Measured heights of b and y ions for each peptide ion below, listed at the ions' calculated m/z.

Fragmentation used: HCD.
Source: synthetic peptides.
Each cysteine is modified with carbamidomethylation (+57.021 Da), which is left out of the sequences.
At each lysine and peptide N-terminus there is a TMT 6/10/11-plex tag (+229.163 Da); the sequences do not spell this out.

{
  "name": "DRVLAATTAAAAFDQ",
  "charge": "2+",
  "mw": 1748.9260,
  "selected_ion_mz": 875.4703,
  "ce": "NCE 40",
  "peak_list": [[147.076, 280, "y1+"], [262.103, 280, "y2+"], [345.197, 60, "b1+"], [409.172, 30, "y3+"], [478.790, 170, "b7++"], [501.298, 70, "b2+"], [529.314, 629, "b8++"], [564.832, 999, "b9++"], [600.351, 899, "b10++"], [635.869, 310, "b11++"], [671.388, 50, "b12++"], [713.451, 30, "b4+"], [784.488, 50, "b5+"], [802.436, 10, "b14++"], [855.525, 50, "b6+"], [956.573, 40, "b7+"], [1057.620, 50, "b8+"], [1128.657, 70, "b9+"], [1199.695, 70, "b10+"], [1270.732, 60, "b11+"], [1341.769, 30, "b12+"]]
}

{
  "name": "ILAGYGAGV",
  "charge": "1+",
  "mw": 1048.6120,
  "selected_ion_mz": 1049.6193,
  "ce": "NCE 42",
  "peak_list": [[175.108, 40, "y2+"], [343.254, 999, "b1+"], [456.338, 500, "b2+"], [527.375, 230, "b3+"], [584.397, 180, "b4+"], [747.460, 30, "b5+"], [804.482, 30, "b6+"]]
}

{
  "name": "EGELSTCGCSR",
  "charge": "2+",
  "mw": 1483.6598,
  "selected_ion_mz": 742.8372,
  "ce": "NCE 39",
  "peak_list": [[175.119, 539, "y1+"], [262.151, 180, "y2+"], [359.213, 709, "b1+"], [416.234, 210, "b2+"], [422.182, 60, "y3+"], [479.203, 210, "y4+"], [545.277, 999, "b3+"], [639.234, 180, "y5+"], [658.361, 609, "b4+"], [740.281, 210, "y6+"], [745.393, 559, "b5+"], [827.313, 400, "y7+"], [846.441, 290, "b6+"], [940.398, 519, "y8+"], [1006.471, 180, "b7+"], [1063.493, 210, "b8+"], [1069.440, 110, "y9+"], [1126.462, 699, "y10+"], [1223.523, 90, "b9+"], [1310.555, 270, "b10+"]]
}

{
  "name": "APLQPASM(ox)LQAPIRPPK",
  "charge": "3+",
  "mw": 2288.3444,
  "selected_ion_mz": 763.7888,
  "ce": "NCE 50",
  "peak_list": [[237.168, 20, "y2++"], [285.694, 40, "y3++"], [301.207, 999, "b1+"], [363.745, 20, "y4++"], [376.276, 689, "y1+"], [398.260, 250, "b2+"], [468.813, 40, "y6++"], [473.328, 480, "y2+"], [504.332, 20, "y7++"], [511.344, 420, "b3+"], [568.361, 40, "y8++"], [570.381, 789, "y3+"], [624.903, 10, "y9++"], [639.403, 529, "b4+"], [726.482, 40, "y4+"], [736.456, 40, "b5+"], [807.493, 50, "b6+"], [839.566, 10, "y5+"], [894.525, 40, "b7+"], [936.619, 170, "y6+"], [1007.656, 110, "y7+"], [1135.715, 60, "y8+"], [1248.799, 50, "y9+"]]
}